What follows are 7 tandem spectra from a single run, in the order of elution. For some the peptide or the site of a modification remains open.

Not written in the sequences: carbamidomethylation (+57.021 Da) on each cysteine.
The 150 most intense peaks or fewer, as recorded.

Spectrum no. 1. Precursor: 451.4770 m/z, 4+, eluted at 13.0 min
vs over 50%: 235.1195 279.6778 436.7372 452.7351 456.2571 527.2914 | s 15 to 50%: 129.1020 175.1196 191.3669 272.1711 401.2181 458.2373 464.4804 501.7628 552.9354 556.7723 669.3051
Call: ARLDAM[Oxidation]QEAQDQVRR 0.90
Bonds covered: 6 of 14; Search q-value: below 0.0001
Assignments: y1 at 175.1196, y4++ at 279.6778, y6++ at 401.2181, y7++ at 436.7372, b4 at 456.2571, b5 at 527.2914, b10-H2O++ at 556.7723

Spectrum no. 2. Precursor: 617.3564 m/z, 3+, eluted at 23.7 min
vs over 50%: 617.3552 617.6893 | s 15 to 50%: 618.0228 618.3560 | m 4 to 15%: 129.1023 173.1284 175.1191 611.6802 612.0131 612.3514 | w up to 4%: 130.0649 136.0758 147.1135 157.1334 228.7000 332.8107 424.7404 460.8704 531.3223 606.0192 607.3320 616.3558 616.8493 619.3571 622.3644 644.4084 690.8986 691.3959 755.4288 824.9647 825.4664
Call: AIREHLQLNRPIYAR 0.90
Bonds covered: 4 of 14; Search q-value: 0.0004
Assignments: y1 at 175.1191, y10++ at 622.3644, y11++ at 690.8986, b5 at 607.3320, b7++ at 424.7404, y13-NH3++ at 824.9647, a2 at 157.1334, parent-NH3+++ at 611.6802, parent+++ at 617.3552, imm(Y) at 136.0758, parent-NH3+++ isotope at 612.0131, parent-NH3+++ 2nd isotope at 612.3514, parent+++ isotope at 617.6893, parent+++ 2nd isotope at 618.0228, parent+++ 3rd isotope at 618.3560, y11++ isotope at 691.3959, y13-NH3++ isotope at 825.4664

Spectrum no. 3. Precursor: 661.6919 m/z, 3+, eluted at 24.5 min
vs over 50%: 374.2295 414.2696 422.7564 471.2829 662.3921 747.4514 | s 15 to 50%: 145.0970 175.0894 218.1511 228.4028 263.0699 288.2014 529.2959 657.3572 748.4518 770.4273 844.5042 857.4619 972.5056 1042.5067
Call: TAPTKTEPSEPPPPAPLPR 0.60
Assignments: y7 at 747.4514, y7++ at 374.2295, y8 at 844.5042, y8++ at 422.7564, y9++ at 471.2829, y16++ at 857.4619, b10 at 1042.5067, a2 at 145.0970, y7 isotope at 748.4518
Probable second peptide in the scan: MAM[Oxidation]DSLQDPVAK (2+), giving y2 at 218.1511, y4 at 414.2696, y5 at 529.2959, y6 at 657.3572, y9 at 972.5056

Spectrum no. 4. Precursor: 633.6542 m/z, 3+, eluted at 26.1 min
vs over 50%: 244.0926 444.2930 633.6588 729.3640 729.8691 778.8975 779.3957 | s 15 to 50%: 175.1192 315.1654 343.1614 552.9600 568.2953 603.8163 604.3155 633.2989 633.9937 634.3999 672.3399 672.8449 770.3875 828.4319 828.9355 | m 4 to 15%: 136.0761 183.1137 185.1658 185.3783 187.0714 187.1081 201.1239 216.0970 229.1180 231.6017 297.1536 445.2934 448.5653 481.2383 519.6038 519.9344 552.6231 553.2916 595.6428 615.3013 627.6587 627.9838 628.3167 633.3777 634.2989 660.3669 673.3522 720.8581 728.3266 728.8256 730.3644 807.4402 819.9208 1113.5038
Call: GGEVVNHAGRDFTDIGVR 0.99
Bonds covered: 11 of 17; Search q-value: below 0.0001
Assignments: y1 at 175.1192, y4 at 444.2930, y6 at 660.3669, y7 at 807.4402, y10++ at 568.2953, y11++ at 603.8163, y12++ at 672.3399, y13++ at 729.3640, y14++ at 778.8975, y15++ at 828.4319, y15+++ at 552.6231, y16+++ at 595.6428, b3 at 244.0926, b4 at 343.1614, b14++ at 728.3266, y13-NH3++ at 720.8581, y14-NH3++ at 770.3875, y15-NH3++ at 819.9208, a3 at 216.0970, a4 at 315.1654, parent-NH3+++ at 627.9838, GE internal at 187.0714, EV-CO internal at 201.1239, EV internal at 229.1180, y4 isotope at 445.2934, y11++ isotope at 604.3155, parent-NH3+++ isotope at 628.3167, y12++ isotope at 672.8449, y12++ 2nd isotope at 673.3522, b14++ isotope at 728.8256, y13++ isotope at 729.8691, y13++ 2nd isotope at 730.3644, y14++ isotope at 779.3957, y15++ isotope at 828.9355

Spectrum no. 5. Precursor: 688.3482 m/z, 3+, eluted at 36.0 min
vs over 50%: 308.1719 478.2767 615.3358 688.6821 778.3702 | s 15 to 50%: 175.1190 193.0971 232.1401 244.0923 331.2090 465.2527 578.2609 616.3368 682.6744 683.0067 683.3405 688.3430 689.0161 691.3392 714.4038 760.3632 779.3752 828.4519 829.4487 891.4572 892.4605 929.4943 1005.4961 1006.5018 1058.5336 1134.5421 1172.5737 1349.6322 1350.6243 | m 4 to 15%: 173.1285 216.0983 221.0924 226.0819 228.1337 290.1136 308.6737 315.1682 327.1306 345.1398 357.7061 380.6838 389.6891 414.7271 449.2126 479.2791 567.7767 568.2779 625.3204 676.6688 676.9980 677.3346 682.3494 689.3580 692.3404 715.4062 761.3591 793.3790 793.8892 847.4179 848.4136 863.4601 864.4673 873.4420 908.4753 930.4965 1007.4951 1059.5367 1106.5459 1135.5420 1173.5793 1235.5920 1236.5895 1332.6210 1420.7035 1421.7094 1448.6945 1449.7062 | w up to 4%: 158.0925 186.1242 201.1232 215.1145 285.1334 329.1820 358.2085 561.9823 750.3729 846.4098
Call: RYEELSLNETNVHFVGR 0.99
Bonds covered: 14 of 16; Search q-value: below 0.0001
Assignments: y1 at 175.1190, y2 at 232.1401, y3 at 331.2090, y4 at 478.2767, y5 at 615.3358, y5++ at 308.1719, y6 at 714.4038, y6++ at 357.7061, y7 at 828.4519, y7++ at 414.7271, y8 at 929.4943, y8++ at 465.2527, y9 at 1058.5336, y10 at 1172.5737, b3 at 449.2126, b4 at 578.2609, b5 at 691.3392, b6 at 778.3702, b6++ at 389.6891, b7 at 891.4572, b8 at 1005.4961, b9 at 1134.5421, b9++ at 567.7767, b10 at 1235.5920, b11 at 1349.6322, b12 at 1448.6945, b13++ at 793.3790, y1-NH3 at 158.0925, y2-NH3 at 215.1145, b6-H2O at 760.3632, b6-H2O++ at 380.6838, b7-H2O at 873.4420, b11-NH3 at 1332.6210, a6 at 750.3729, a7 at 863.4601, a9 at 1106.5459, a12 at 1420.7035, parent-H2O+++ at 682.3494, parent-NH3+++ at 682.6744, parent+++ at 688.3430, LS-CO internal at 173.1285, LS internal at 201.1232, TN internal at 216.0983, NE-H2O internal at 226.0819, LN internal at 228.1337, NE internal at 244.0923, HF internal at 285.1334, SLN internal at 315.1682, NET-H2O internal at 327.1306, NET internal at 345.1398, y5++ isotope at 308.6737, y6++ isotope at 358.2085, y4 isotope at 479.2791, b9++ isotope at 568.2779, y5 isotope at 616.3368, parent-NH3+++ isotope at 683.0067, parent-NH3+++ 2nd isotope at 683.3405, parent+++ isotope at 688.6821, parent+++ 2nd isotope at 689.0161, b5 isotope at 692.3404, y6 isotope at 715.4062, b6 isotope at 779.3752, y7 isotope at 829.4487, a7 isotope at 864.4673, b7 isotope at 892.4605, y8 isotope at 930.4965, b8 isotope at 1006.5018, y9 isotope at 1059.5367, b9 isotope at 1135.5420, y10 isotope at 1173.5793, b10 isotope at 1236.5895, b11 isotope at 1350.6243, a12 isotope at 1421.7094, b12 isotope at 1449.7062

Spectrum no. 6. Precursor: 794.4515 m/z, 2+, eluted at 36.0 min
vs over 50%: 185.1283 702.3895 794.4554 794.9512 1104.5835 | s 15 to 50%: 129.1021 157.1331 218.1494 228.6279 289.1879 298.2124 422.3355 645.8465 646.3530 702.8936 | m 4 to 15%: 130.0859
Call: ALLSVSDKTGLVDAAK 0.90
Bonds covered: 5 of 15; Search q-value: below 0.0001
Assignments: y2 at 218.1494, y3 at 289.1879, y11 at 1104.5835, y13++ at 645.8465, y14++ at 702.3895, b2 at 185.1283, b3 at 298.2124, y1-H2O at 129.1021, y1-NH3 at 130.0859, a2 at 157.1331, parent++ at 794.4554, y13++ isotope at 646.3530, y14++ isotope at 702.8936, parent++ isotope at 794.9512

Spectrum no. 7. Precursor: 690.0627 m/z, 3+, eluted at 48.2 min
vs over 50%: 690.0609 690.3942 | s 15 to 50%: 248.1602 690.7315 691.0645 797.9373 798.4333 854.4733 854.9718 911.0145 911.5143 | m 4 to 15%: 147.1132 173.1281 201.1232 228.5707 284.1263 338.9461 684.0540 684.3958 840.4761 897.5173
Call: EVAAIERIDREAAIGILTK 0.60
Assignments: y1 at 147.1132, y2 at 248.1602, b15++ at 797.9373, b16++ at 854.4733, b17++ at 911.0145, a2 at 201.1232, parent-H2O+++ at 684.0540, parent+++ at 690.0609, parent+++ isotope at 690.3942, parent+++ 2nd isotope at 690.7315, parent+++ 3rd isotope at 691.0645, b15++ isotope at 798.4333, b16++ isotope at 854.9718, b17++ isotope at 911.5143

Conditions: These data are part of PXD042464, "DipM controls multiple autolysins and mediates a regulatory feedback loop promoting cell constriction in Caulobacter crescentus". The sample was sourced from Caulobacter vibrioides. Conditions of this sample: strain: NA1000 derivative; material: cells; extract: anti-FLAG co-immunoprecipitation after formaldehyde crosslinking. Proteolysis: trypsin. Recorded with HCD fragmentation (instrument: Q Exactive Plus).